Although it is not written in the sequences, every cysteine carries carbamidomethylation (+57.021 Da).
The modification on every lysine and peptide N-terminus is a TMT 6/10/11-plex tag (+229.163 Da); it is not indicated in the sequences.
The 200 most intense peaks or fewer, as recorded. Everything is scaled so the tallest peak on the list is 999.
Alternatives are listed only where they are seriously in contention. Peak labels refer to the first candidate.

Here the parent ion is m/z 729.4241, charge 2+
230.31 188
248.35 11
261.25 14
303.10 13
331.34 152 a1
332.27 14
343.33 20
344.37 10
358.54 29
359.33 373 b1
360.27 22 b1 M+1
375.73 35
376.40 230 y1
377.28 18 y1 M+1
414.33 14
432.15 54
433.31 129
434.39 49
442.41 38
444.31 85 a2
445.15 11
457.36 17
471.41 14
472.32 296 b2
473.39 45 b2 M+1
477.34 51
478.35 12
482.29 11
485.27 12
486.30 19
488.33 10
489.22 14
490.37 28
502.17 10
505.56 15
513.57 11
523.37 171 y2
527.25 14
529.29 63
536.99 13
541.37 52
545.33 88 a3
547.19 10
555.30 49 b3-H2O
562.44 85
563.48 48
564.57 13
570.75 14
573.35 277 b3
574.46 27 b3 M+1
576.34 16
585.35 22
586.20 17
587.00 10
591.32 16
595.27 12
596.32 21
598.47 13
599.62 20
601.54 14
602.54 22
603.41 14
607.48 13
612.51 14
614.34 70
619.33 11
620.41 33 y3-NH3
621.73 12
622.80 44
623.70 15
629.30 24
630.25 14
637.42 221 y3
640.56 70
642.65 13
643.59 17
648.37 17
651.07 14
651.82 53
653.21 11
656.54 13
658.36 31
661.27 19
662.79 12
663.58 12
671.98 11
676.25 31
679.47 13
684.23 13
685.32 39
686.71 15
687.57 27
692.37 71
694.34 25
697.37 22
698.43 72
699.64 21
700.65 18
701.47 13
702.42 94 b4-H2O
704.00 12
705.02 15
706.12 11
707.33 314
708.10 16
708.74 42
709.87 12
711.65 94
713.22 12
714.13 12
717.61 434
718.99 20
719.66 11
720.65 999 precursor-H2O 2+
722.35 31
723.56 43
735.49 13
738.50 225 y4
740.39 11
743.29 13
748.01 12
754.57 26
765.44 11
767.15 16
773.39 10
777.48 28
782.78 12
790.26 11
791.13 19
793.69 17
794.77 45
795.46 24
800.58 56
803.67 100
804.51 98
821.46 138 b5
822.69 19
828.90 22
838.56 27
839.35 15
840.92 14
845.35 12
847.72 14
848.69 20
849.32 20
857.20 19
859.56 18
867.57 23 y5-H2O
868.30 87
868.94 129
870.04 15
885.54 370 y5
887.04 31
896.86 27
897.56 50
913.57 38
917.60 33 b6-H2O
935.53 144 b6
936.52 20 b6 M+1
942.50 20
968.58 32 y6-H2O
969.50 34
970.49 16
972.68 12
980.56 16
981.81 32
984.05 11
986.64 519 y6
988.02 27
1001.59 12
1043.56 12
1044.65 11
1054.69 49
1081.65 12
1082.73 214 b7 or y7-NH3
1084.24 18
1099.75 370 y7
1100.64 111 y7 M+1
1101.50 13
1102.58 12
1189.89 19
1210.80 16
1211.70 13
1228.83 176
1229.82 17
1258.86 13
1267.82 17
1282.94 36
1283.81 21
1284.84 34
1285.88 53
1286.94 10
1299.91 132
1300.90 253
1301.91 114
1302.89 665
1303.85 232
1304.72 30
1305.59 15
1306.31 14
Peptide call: ELTFTNFK
Posterior probability: 99%
Modified residues: only the fixed ones
From protein: Dynein heavy chain 8 (PAPYR_5947, A0ABQ8ULL9)
Protein's organism: Paratrimastix pyriformis
Order not fixed by the main ion series: none

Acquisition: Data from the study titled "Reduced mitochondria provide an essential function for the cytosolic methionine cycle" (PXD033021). The material is from Paratrimastix pyriformis. Sample conditions: material: cells; tmt channels: differential centrifugation subcellular fractions (LOPIT). Digested with trypsin. MS/MS on Orbitrap Fusion, fragmentation by CID. Fragment tolerance: 0.5 m/z.